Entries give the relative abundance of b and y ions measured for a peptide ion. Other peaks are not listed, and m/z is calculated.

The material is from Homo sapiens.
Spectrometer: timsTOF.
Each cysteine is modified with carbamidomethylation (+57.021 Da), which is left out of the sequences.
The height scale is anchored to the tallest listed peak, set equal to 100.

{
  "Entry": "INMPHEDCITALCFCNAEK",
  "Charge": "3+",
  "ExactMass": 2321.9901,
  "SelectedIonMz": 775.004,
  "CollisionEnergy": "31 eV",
  "mz": [461.235, 464.686, 499.197, 521.228, 556.747, 593.286, 606.263, 607.271, 621.266, 641.781, 698.323, 768.334, 778.339, 837.356, 928.365, 931.888, 982.919, 997.387, 1024.428, 1041.449, 1048.439, 1105.460, 1110.471, 1112.486, 1213.534, 1282.555],
  "intensity": [48, 52, 47, 17, 51, 55, 100, 18, 41, 49, 40, 76, 47, 33, 62, 22, 26, 24, 33, 17, 52, 37, 16, 27, 50, 19],
  "ion": ["y4", "y7++", "b8++", "y8++", "y9++", "b5", "b10++", "y10++", "y5", "b11++", "b12++", "y6", "b13++", "b7", "y7", "b15++", "y16++", "b8", "b17++", "y8", "y17++", "y18++", "b9", "y9", "y10", "b11"]
}

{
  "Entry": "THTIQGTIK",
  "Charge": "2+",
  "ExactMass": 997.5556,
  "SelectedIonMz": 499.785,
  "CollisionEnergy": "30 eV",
  "mz": [239.114, 260.197, 340.162, 361.245, 418.266, 453.246, 546.325, 638.326, 659.409, 739.373, 760.456, 852.457],
  "intensity": [100, 70, 42, 45, 56, 23, 25, 23, 12, 39, 32, 33],
  "ion": ["b2", "y2", "b3", "y3", "y4", "b4", "y5", "b6", "y6", "b7", "y7", "b8"]
}

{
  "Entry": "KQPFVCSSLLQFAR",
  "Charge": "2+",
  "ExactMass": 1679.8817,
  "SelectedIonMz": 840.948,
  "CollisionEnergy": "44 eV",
  "mz": [354.214, 521.283, 634.367, 747.451, 834.483, 921.515, 934.445, 1081.546, 1160.613, 1180.614, 1424.735],
  "intensity": [70, 100, 23, 55, 55, 75, 63, 67, 21, 21, 35],
  "ion": ["b3", "y4", "y5", "y6", "y7", "y8", "b8", "y9", "b10", "y10", "y12"]
}

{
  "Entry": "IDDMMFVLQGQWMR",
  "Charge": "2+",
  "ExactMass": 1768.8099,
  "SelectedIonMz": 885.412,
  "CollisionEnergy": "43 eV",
  "mz": [306.159, 344.145, 475.186, 492.239, 606.226, 620.297, 677.319, 753.295, 805.377, 852.363, 918.461, 965.447, 1017.530, 1093.506, 1164.598, 1295.639],
  "intensity": [82, 78, 100, 54, 30, 87, 57, 72, 28, 24, 77, 42, 14, 34, 40, 6],
  "ion": ["y2", "b3", "b4", "y3", "b5", "y4", "y5", "b6", "y6", "b7", "y7", "b8", "y8", "b9", "y9", "y10"]
}

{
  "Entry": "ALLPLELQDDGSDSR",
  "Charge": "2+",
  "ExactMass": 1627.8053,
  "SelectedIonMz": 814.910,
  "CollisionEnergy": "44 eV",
  "mz": [262.151, 298.213, 377.178, 395.265, 464.210, 508.349, 521.231, 636.258, 637.392, 751.285, 879.344, 992.428, 1121.471, 1234.555, 1331.607],
  "intensity": [71, 86, 77, 45, 67, 44, 99, 87, 66, 100, 37, 45, 97, 56, 66],
  "ion": ["y2", "b3", "y3", "b4", "y4", "b5", "y5", "y6", "b6", "y7", "y8", "y9", "y10", "y11", "y12"]
}